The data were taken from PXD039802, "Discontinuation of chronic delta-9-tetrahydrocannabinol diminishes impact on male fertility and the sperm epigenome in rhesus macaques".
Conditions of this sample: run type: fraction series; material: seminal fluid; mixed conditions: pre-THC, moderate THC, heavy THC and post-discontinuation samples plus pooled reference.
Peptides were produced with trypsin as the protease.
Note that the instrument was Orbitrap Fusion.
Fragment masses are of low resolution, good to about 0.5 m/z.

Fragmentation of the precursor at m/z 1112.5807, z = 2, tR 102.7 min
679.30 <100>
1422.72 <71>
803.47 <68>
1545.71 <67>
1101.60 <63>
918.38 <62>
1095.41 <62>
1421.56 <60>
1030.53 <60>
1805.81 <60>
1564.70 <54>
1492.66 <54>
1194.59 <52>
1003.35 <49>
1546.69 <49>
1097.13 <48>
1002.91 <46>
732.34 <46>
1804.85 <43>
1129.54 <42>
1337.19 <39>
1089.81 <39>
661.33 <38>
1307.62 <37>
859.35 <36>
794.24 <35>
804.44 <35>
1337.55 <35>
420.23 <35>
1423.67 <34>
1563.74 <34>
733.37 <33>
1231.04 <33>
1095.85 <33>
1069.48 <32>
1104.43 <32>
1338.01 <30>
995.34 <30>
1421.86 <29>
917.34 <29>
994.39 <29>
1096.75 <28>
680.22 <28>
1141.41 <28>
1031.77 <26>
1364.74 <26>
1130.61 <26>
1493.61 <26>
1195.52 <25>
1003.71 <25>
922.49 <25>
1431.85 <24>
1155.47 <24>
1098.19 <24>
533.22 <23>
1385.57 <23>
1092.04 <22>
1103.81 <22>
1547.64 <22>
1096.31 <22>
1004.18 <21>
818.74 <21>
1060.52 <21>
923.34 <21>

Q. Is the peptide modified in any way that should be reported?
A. Yes, it bears a TMTpro tag on the N-terminus.

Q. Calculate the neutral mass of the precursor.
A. 2223.147 Da, found by subtracting 1.00728 from the m/z and multiplying the difference by 2.

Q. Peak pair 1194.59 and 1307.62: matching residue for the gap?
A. It works out to 113.03, which fits leucine or isoleucine (L/I) (residue mass 113.08).

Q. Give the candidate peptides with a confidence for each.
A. [+304.2071]-DIQAAGGIVTAEDLNNYR - very strong, 99%

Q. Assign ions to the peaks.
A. 420.23 = b(1), 533.22 = b(2), 661.33 = b(3), 679.30 = y(5), 680.22 = y(5) 13C, 732.34 = b(4), 794.24 = y(6), 803.47 = b(5), 804.44 = b(5) 13C, 917.34 = b(7), 923.34 = y(7), 994.39 = y(8), 1030.53 = b(8), 1095.41 = y(9), 1103.81 = p-H2O++, 1129.54 = b(9), 1130.61 = b(9) 13C, 1194.59 = y(10), 1195.52 = y(10) 13C, 1307.62 = y(11), 1364.74 = y(12), 1421.56 = y(13), 1492.66 = y(14), 1493.61 = y(14) 13C, 1545.71 = b(13), 1546.69 = b(13) 13C, 1563.74 = y(15), 1804.85 = y(17), 1805.81 = y(17) 13C

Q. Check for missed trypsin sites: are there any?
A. Missed cleavages: none.

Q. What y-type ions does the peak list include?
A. y5, y6, y7, y8, y9, y10, y11, y12, y13, y14, y15 and y17.